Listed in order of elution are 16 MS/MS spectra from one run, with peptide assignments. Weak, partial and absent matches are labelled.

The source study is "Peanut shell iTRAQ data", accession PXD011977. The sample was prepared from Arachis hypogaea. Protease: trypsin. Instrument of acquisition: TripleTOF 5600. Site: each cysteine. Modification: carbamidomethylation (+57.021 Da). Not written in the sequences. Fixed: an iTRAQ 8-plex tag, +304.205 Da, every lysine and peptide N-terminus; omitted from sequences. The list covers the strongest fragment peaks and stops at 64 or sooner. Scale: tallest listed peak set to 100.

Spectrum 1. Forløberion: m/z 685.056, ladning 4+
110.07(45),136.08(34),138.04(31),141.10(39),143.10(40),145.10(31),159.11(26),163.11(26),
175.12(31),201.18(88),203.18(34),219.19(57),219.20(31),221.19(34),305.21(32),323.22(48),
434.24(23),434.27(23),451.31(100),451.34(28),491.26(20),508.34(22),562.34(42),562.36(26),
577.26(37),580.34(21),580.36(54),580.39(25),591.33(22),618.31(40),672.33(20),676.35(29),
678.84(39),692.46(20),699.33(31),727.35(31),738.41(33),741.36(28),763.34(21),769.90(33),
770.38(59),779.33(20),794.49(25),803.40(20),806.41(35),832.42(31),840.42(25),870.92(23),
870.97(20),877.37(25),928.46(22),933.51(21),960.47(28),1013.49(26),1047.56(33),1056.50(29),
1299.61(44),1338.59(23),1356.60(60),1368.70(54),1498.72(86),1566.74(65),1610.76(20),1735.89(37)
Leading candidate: GGAGRDEYGGQEESYGGWN[Deamidated]ESAR
Confidence in the match: 40%
Neutral mass: 2736.195 Da
Explained peaks: 175.12 (y1), 305.21 (cleaved tag), 577.26 (y5), 741.36 (b12^2+), 763.34 (y6), 877.37 (y8), 1610.76 (b13)

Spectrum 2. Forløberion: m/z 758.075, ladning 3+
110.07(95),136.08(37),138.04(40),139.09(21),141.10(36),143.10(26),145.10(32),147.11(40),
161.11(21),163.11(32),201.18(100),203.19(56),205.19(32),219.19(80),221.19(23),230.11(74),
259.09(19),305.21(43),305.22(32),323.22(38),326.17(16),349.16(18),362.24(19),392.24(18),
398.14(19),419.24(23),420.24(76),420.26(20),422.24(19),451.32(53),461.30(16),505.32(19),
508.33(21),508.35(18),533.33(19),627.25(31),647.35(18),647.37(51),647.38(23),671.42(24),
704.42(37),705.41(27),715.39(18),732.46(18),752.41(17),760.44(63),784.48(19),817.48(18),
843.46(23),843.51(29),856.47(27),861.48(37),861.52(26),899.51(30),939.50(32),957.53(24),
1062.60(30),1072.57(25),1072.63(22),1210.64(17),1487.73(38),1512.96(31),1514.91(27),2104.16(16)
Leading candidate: DLNLTPNHYDLYGK with an M+1 precursor
Confidence in the match: 65%
Close rivals: DLNLTPN[Deamidated]HYDLYGK - 35%
The 1 Da shift has two readings: isotope or deamidation.
Neutral mass: 2271.203 Da (M+1 peak)
Explained peaks under the best match: 110.07 (imm(H)), 136.08 (imm(Y)), 392.24 (a1), 420.24 (b1), 451.32 (y1), 508.35 (y2), 533.33 (b2), 627.25 (internal-PNHYD), 647.37 (b3), 671.42 (y3), 732.46 (a4), 760.44 (b4), 784.48 (y4), 861.48 (b5), 899.51 (y5), 1062.60 (y6), 1487.73 (b10)

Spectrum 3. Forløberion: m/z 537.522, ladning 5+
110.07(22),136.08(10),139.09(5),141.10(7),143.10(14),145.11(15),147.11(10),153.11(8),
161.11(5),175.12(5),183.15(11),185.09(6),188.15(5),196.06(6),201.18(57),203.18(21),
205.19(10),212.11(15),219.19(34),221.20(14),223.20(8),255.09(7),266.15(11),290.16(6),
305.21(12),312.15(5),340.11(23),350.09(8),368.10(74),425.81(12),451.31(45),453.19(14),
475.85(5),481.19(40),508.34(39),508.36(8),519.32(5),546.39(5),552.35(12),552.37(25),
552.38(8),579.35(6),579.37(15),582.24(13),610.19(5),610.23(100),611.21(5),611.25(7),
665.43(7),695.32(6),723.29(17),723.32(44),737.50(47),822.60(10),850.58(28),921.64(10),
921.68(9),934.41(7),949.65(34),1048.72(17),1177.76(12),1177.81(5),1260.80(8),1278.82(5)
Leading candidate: KLVVETTAN[Deamidated]QDPLITK
Confidence in the match: 45%
Close rivals: KLVVETTANQDPLITK with an M+1 precursor - 30%; KLVVETTANQ[Deamidated]DPLITK - 15%
The 1 Da shift has two readings: isotope or deamidation.
Neutral mass: 2682.574 Da
Explained peaks under the best match: 305.21 (cleaved tag), 425.81 (b2^2+), 451.31 (y1), 552.37 (y2), 665.43 (y3), 737.50 (b1), 822.60 (a2), 850.58 (b2), 921.68 (a3), 949.65 (b3), 1048.72 (b4), 1177.76 (b5), 1260.80 (b6-H2O), 1278.82 (b6)

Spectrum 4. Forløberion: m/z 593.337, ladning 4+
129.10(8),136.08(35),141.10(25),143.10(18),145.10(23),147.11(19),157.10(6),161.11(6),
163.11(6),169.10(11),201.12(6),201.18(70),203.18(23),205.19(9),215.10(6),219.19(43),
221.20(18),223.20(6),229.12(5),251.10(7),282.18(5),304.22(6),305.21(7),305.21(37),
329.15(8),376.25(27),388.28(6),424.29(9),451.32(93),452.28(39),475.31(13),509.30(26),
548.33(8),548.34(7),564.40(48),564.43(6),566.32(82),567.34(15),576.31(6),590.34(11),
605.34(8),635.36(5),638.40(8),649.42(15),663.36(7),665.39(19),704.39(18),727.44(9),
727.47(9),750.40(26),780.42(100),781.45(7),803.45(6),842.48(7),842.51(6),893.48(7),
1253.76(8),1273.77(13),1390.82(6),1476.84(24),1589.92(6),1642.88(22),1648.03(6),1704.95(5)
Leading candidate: FGGVDLSDKDYLK with an M+1 precursor
Confidence in the match: 99%
Neutral mass: 2369.319 Da (M+1 peak)
Explained peaks: 129.10 (internal-GV-CO), 136.08 (imm(Y)), 157.10 (internal-GV), 201.12 (internal-LS), 215.10 (internal-VD), 229.12 (internal-DL), 305.21 (cleaved tag), 424.29 (a1), 451.32 (y1), 452.28 (b1), 509.30 (b2), 564.40 (y2), 566.32 (b3), 635.36 (internal-SDK), 663.36 (internal-DKD), 665.39 (b4), 727.47 (y3), 750.40 (internal-SDKD), 780.42 (b5), 842.48 (y4), 1476.84 (y7), 1589.92 (y8), 1642.88 (b10), 1704.95 (y9)

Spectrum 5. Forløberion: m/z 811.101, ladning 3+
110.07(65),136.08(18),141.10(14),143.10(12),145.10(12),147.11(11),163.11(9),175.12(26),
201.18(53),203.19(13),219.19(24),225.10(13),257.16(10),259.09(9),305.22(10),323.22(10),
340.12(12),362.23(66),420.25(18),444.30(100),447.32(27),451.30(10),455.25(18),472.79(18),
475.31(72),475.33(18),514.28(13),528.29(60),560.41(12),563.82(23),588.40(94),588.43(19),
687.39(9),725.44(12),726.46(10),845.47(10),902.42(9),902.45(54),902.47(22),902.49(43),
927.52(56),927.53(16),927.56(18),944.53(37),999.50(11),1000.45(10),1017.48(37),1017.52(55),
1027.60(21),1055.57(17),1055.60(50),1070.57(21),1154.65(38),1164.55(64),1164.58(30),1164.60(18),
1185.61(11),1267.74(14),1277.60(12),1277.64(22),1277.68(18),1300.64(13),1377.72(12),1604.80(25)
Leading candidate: GLLHSDQVLFN[Deamidated]GGTQDGLVR
Confidence in the match: 98%
Neutral mass: 2430.281 Da
Explained peaks: 110.07 (imm(H)), 175.12 (y1), 257.16 (y2-NH3), 340.12 (internal-HSD), 362.23 (b1), 444.30 (y4), 447.32 (a2), 455.25 (b6-H2O^2+), 475.31 (b2), 528.29 (b7^2+), 560.41 (a3), 588.40 (b3), 687.39 (y6), 902.47 (y9), 927.52 (b6), 999.50 (y10-H2O), 1000.45 (y10-NH3), 1017.48 (y10), 1055.57 (b7), 1070.57 (b18-H2O^2+), 1154.65 (b8), 1164.58 (y11), 1267.74 (b9), 1277.64 (y12)

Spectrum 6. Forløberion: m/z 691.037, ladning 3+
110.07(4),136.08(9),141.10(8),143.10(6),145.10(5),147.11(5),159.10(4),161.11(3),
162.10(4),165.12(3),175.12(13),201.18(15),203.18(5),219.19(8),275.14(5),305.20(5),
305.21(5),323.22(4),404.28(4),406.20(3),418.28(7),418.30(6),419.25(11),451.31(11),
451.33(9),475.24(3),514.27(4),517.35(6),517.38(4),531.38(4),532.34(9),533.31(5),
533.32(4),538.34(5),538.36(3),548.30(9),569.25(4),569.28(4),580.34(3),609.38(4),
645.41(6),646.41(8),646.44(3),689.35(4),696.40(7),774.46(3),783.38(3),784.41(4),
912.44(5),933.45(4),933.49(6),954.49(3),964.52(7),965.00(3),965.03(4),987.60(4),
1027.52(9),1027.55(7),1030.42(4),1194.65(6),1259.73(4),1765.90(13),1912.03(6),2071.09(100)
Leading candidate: NEIIRVEETLYGSSR with an M+1 precursor
Confidence in the match: 75%
Neutral mass: 2070.089 Da (M+1 peak)
Explained peaks: 136.08 (imm(Y)), 175.12 (y1), 305.21 (cleaved tag), 406.20 (y4), 419.25 (b1), 548.30 (b2), 774.46 (b4), 912.44 (y8)

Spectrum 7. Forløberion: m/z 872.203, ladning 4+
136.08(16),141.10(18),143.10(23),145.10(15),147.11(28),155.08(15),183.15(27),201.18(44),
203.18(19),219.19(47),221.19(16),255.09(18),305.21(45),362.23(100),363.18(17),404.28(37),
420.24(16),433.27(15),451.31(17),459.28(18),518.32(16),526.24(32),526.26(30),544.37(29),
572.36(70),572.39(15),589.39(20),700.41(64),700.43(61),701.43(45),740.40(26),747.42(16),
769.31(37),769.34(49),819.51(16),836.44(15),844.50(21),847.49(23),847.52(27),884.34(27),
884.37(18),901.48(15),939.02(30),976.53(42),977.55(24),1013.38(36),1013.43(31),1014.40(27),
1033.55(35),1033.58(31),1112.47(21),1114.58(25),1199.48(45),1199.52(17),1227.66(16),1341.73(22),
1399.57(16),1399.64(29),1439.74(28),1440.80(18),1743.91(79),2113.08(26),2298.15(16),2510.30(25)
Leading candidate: GPLQFEGPGADAKPISLSVEDQDYMGR
Confidence in the match: 99%
Neutral mass: 3484.783 Da
Explained peaks: 136.08 (imm(Y)), 305.21 (cleaved tag), 362.23 (b1), 363.18 (y3), 459.28 (b2), 526.24 (y4), 544.37 (a3), 572.36 (b3), 700.43 (b4), 769.34 (y6), 847.49 (b5), 884.34 (y7), 939.02 (b13^2+), 976.53 (b6), 1013.38 (y8), 1033.55 (b7), 1112.47 (y9), 1199.48 (y10), 1399.64 (y12), 2113.08 (y16), 2510.30 (y21)

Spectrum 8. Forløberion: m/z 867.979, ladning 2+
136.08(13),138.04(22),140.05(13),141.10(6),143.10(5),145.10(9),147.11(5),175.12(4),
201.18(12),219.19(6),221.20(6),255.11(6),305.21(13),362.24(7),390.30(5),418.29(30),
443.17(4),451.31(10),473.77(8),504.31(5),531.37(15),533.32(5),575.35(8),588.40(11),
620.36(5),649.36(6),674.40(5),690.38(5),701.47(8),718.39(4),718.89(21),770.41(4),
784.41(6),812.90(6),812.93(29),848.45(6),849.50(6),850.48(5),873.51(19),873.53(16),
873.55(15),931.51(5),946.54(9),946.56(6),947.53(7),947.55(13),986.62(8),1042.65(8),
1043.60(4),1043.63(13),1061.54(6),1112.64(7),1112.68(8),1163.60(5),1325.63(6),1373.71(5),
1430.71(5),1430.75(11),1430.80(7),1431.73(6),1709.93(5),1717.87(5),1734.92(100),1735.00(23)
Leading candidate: GAAAVEGVEATLWR with an M+1 precursor
Confidence in the match: 80%
Neutral mass: 1733.943 Da (M+1 peak)
Explained peaks: 175.12 (y1), 362.24 (b1), 504.31 (b3), 575.35 (b4), 674.40 (b5), 931.51 (y8)

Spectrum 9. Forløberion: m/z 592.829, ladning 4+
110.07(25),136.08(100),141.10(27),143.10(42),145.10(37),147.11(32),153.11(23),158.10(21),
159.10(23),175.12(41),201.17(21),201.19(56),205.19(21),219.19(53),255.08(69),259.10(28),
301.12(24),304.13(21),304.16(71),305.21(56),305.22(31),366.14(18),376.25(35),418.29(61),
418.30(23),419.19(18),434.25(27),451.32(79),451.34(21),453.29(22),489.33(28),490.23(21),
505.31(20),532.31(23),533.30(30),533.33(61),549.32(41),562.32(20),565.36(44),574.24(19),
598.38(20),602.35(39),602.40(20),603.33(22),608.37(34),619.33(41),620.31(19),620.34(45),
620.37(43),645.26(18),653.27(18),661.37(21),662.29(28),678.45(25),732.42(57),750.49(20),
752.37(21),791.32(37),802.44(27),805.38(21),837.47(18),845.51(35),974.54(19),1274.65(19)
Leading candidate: AENLLEQGDMVLAINK with an M+2 precursor
Confidence in the match: 95%
Neutral mass: 2367.287 Da (M+2 peak)
Explained peaks: 305.21 (cleaved tag), 376.25 (b1), 451.32 (y1), 565.36 (y2), 619.33 (b3), 678.45 (y3), 732.42 (b4), 845.51 (b5), 974.54 (b6), 1274.65 (b9)

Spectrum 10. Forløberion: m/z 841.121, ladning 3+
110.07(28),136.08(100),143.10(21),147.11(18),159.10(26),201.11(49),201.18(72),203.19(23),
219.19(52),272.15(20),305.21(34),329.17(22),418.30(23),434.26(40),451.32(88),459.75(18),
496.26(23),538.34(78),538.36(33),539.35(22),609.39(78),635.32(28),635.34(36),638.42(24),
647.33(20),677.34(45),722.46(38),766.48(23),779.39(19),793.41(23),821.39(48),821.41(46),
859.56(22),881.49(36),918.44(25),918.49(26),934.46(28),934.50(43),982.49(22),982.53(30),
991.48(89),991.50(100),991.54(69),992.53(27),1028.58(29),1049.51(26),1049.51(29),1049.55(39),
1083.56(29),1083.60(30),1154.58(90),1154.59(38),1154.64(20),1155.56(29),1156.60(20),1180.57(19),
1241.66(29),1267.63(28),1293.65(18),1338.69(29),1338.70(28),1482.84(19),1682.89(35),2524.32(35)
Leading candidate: ESNWIGYIAVTTDEVSK with an M+1 precursor
Confidence in the match: 99%
Neutral mass: 2520.341 Da (M+1 peak)
Explained peaks: 136.08 (imm(Y)), 434.26 (b1), 451.32 (y1), 538.34 (y2), 635.32 (b3), 793.41 (a4), 821.41 (b4), 881.49 (y5), 934.50 (b5), 982.53 (y6), 991.50 (b6), 991.54 (y15-H2O^2+), 1083.60 (y7), 1154.58 (b7), 1338.70 (b9), 1682.89 (y13-NH3)

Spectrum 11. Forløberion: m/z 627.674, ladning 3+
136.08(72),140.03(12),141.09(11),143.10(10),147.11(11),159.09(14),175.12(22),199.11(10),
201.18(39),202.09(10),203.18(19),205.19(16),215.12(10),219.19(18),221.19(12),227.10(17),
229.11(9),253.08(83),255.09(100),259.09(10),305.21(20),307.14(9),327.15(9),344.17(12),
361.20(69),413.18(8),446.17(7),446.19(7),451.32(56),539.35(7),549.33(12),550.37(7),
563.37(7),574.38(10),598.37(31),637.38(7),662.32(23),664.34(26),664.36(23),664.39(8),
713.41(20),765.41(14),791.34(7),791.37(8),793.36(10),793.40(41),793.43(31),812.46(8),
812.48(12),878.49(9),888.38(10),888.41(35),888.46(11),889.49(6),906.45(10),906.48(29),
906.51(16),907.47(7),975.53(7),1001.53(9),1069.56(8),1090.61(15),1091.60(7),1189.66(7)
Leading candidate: PFDELYVDFK
Confidence in the match: 99%
Neutral mass: 1880.000 Da
Explained peaks: 136.08 (imm(Y)), 305.21 (cleaved tag), 451.32 (y1), 549.33 (b2), 598.37 (y2), 664.36 (b3), 713.41 (y3), 793.40 (b4), 812.48 (y4), 888.46 (b5-H2O), 906.48 (b5), 975.53 (y5), 1069.56 (b6)

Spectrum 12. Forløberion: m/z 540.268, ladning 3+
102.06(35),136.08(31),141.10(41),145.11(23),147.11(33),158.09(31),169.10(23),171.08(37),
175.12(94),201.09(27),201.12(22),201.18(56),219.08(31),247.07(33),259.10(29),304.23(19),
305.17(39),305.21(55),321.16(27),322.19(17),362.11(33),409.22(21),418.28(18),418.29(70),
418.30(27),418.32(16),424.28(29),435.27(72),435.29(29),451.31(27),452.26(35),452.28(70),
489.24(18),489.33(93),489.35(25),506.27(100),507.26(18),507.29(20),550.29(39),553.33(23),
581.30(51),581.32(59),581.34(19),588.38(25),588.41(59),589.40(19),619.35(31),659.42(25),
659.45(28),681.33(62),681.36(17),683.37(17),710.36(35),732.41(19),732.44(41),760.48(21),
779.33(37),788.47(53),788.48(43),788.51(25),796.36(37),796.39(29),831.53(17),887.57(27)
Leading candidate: FEELN[Deamidated]MDLFR
Confidence in the match: 99%
Neutral mass: 1617.782 Da
Explained peaks: 158.09 (y1-NH3), 175.12 (y1), 322.19 (y2), 424.28 (a1), 435.27 (y3), 452.28 (b1), 550.29 (y4), 553.33 (a2), 581.32 (b2), 681.33 (y5), 710.36 (b3), 779.33 (y6-NH3), 796.36 (y6)

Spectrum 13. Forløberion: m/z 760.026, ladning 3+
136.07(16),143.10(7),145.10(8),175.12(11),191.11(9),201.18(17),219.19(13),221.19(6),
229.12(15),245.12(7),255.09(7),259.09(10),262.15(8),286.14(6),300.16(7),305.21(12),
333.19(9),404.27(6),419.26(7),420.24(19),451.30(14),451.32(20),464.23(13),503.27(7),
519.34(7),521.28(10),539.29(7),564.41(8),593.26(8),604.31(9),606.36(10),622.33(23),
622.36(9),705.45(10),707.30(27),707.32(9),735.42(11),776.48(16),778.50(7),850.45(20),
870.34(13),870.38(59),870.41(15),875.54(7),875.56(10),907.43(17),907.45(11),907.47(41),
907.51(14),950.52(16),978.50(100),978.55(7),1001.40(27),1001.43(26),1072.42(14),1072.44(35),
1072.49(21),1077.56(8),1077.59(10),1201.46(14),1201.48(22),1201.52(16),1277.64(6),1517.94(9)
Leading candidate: DTTLN[Deamidated]GAVEAMYNEMASR
Confidence in the match: 99%
Neutral mass: 2277.056 Da
Explained peaks: 136.07 (imm(Y)), 175.12 (y1), 229.12 (internal-LN[Deamidated]), 245.12 (y2-NH3), 262.15 (y2), 286.14 (internal-LN[Deamidated]G), 333.19 (y3), 420.24 (b1), 464.23 (y4), 521.28 (b2), 593.26 (y5), 604.31 (b3-H2O), 622.33 (b3), 707.32 (y6), 735.42 (b4), 850.45 (b5), 870.38 (y7), 907.47 (b6), 978.50 (b7), 1001.43 (y8), 1072.44 (y9), 1077.59 (b8), 1201.48 (y10), 1277.64 (b10)

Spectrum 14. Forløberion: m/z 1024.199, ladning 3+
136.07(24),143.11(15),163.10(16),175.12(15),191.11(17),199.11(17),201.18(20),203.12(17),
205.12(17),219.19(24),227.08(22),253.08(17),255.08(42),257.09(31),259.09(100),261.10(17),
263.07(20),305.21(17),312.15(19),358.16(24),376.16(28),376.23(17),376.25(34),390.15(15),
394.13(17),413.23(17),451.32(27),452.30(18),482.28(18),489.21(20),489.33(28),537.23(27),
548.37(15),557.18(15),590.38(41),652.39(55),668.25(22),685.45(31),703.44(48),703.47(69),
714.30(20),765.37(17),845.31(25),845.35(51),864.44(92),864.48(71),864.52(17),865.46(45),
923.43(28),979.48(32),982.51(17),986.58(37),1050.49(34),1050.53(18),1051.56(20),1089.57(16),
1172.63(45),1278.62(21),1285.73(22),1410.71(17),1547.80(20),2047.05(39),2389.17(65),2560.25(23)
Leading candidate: AITLPGEGEIM[Oxidation]DLMEVADPDAVHAVR with an M+1 precursor
Confidence in the match: 75%
Close rivals: AITLPGEGEIMDLM[Oxidation]EVADPDAVHAVR with an M+1 precursor - 25%
Positional isomers that this scan does not fully resolve.
Neutral mass: 3069.575 Da (M+1 peak)
Explained peaks under the best match: 175.12 (y1), 376.16 (internal-IM[Oxidation]D), 376.25 (b1), 482.28 (y4), 489.33 (b2), 590.38 (b3), 652.39 (y6), 685.45 (b4-H2O), 703.47 (b4), 864.48 (y8), 986.58 (b7), 1050.53 (y10), 1172.63 (b9), 1278.62 (y12), 1285.73 (b10), 1547.80 (b12)

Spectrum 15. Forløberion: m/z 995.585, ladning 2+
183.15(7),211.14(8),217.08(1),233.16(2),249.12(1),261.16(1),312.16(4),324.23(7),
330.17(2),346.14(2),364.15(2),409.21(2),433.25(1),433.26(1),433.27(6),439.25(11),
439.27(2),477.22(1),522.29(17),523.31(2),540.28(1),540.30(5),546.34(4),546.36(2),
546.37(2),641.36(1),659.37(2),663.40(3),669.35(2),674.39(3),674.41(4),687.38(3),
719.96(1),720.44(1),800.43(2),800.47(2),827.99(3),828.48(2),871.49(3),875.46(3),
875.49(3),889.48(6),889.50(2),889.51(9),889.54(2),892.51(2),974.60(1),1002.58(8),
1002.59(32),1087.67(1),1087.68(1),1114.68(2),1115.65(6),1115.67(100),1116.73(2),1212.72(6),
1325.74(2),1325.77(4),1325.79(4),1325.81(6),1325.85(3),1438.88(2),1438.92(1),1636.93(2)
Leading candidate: QIQSQLLPILDTFIG
Confidence in the match: 99%
Neutral mass: 1989.155 Da
Explained peaks: 183.15 (internal-LP-CO), 211.14 (internal-LP), 217.08 (internal-DT), 249.12 (internal-TF), 312.16 (internal-LDT-H2O), 324.23 (internal-LLP), 330.17 (internal-LDT), 433.27 (b1), 540.30 (internal-PILDT), 546.36 (b2), 674.41 (b3), 871.49 (b5-H2O), 875.49 (y8), 889.51 (b5), 974.60 (a6), 1002.59 (b6), 1087.68 (a7), 1115.67 (b7), 1212.72 (b8), 1325.81 (b9), 1438.88 (b10), 1636.93 (b12-H2O)

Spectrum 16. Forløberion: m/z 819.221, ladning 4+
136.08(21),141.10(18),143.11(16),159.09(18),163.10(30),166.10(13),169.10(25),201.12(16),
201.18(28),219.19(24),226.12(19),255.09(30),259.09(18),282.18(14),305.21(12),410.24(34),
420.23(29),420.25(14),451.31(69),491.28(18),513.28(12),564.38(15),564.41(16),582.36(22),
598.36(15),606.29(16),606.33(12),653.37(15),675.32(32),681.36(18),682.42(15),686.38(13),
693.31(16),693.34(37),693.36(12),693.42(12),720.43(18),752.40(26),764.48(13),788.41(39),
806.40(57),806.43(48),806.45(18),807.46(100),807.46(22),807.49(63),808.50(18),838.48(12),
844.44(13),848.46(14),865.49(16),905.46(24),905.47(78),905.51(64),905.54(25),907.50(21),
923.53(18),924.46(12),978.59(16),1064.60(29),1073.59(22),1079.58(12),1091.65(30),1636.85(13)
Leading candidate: N[Deamidated]ADSIVPAIQGVDALIILTSAVPQMK
Confidence in the match: 90%
Neutral mass: 3272.855 Da
Explained peaks: 282.18 (internal-PAI), 420.23 (b1), 451.31 (y1), 491.28 (b2), 582.36 (y2), 606.29 (b3), 675.32 (b4-H2O), 693.34 (b4), 788.41 (b5-H2O), 806.43 (b5), 807.46 (y4), 905.47 (b6), 1064.60 (y7), 1073.59 (b8)